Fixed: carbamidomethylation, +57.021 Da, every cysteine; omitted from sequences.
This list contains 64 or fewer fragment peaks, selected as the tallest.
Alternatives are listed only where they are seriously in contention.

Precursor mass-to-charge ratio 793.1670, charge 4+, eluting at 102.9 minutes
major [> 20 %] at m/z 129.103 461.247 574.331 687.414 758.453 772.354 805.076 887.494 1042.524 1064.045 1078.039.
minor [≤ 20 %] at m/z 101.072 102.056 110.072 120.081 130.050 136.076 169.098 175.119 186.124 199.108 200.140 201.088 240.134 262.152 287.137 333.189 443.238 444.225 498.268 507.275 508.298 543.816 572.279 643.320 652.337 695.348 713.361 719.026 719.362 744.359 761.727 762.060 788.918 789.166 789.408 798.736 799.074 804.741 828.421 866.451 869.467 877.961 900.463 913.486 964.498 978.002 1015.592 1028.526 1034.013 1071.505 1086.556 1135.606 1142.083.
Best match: RAQSEAEKLAKERQEAEEAKEALLQASR (0.99)
Mods: none | Molecular formula: C131H225N43O48 | Species: Homo sapiens | Observed mass: 3168.639 Da | Stretches of unproven order: R1-S4, A10-E15
Marked peaks: 101.072 Imm-Q, 102.056 Imm-E, 175.119 y1, 200.140 AK internal, 201.088 EA internal, 262.152 y2, 287.137 AQS internal, 333.189 y3, 443.238 b4, 444.225 y4-NH3, 461.247 y4, 498.268 b9-H2O^2, 507.275 b9^2, 508.298 y9^2, 543.816 y10^2, 572.279 b5, 574.331 y5, 643.320 b6, 652.337 b17^3, 687.414 y6, 695.348 b18^3, 719.026 b19^3, 719.362 b19^3+i, 744.359 a7, 758.453 y7, 761.727 b20^3, 762.060 b20^3+i, 772.354 b7, 788.918 precursor-NH3^4, 789.166 precursor-NH3^4+i, 804.741 b21^3, 805.076 b21^3+i, 828.421 b22^3, 877.961 b15^2, 887.494 y8, 900.463 b8, 913.486 b16^2, 978.002 b17^2, 1015.592 y9, 1034.013 b18-NH3^2, 1042.524 b18^2, 1078.039 b19^2, 1135.606 y20^2, 1142.083 b20^2

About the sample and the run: Species: Homo sapiens. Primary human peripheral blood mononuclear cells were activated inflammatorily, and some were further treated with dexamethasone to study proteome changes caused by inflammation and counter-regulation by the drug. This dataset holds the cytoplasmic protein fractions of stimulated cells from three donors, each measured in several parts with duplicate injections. Sample conditions: material: peripheral blood mononuclear cells; treatment: inflammatory stimulation; extract: cytoplasmic protein fraction; method: Q Exactive, shotgun LC-MS/MS. The digestion used trypsin. Peptides were fragmented with HCD.